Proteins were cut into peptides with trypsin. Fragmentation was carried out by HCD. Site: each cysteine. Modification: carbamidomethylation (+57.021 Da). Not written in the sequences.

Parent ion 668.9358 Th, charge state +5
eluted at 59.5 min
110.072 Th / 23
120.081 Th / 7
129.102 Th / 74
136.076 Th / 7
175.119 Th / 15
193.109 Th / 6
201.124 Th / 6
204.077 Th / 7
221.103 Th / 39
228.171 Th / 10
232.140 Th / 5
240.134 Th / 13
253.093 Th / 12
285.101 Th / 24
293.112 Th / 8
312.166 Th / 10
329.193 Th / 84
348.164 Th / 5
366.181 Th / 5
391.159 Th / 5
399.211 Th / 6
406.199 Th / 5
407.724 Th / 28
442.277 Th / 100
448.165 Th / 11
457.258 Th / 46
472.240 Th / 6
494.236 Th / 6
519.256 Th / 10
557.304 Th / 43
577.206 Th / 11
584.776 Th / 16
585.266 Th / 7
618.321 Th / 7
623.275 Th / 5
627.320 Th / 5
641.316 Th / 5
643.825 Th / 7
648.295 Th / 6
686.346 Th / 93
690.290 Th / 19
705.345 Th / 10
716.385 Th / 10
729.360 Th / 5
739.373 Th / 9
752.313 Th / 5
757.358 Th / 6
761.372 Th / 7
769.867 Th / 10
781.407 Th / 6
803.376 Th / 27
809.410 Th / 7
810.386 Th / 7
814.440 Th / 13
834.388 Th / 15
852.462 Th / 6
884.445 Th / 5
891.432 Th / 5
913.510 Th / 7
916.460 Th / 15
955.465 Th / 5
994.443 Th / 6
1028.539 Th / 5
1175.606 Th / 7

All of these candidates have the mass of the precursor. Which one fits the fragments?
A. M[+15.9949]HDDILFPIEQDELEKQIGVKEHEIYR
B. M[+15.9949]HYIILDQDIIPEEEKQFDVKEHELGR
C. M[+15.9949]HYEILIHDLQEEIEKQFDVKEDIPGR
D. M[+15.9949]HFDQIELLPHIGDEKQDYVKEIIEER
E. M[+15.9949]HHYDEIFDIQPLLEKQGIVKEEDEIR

C = M[+15.9949]HYEILIHDLQEEIEKQFDVKEDIPGR.

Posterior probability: 99%
Peaks accounted for:
  175.119 y1
  232.140 y2
  329.193 y3
  442.277 y4
  557.304 y5
  686.346 y6
  814.440 y7
  407.724 y7 2+
  913.510 y8
  457.258 y8 2+
  1028.539 y9
  1175.606 y10
  716.385 y12 2+
  285.101 b2
  448.165 b3
  577.206 b4
  690.290 b5
  803.376 b6
  916.460 b7
  584.776 b9 2+
  641.316 b10 2+
  705.345 b11 2+
  769.867 b12 2+
  834.388 b13 2+
  312.166 y3-NH3
  399.211 y7-NH3 2+
  643.825 y11-NH3 2+
  221.103 b2-CH4SO
  739.373 b6-CH4SO
  852.462 b7-CH4SO
  228.171 internal VK
  253.093 internal HD
  293.112 internal YE
  391.159 internal QFD
  406.199 internal YEI
  472.240 internal DVKE
  494.236 internal HDLQ
  519.256 internal KQFD
  110.072 Imm-H
  120.081 Imm-F
  136.076 Imm-Y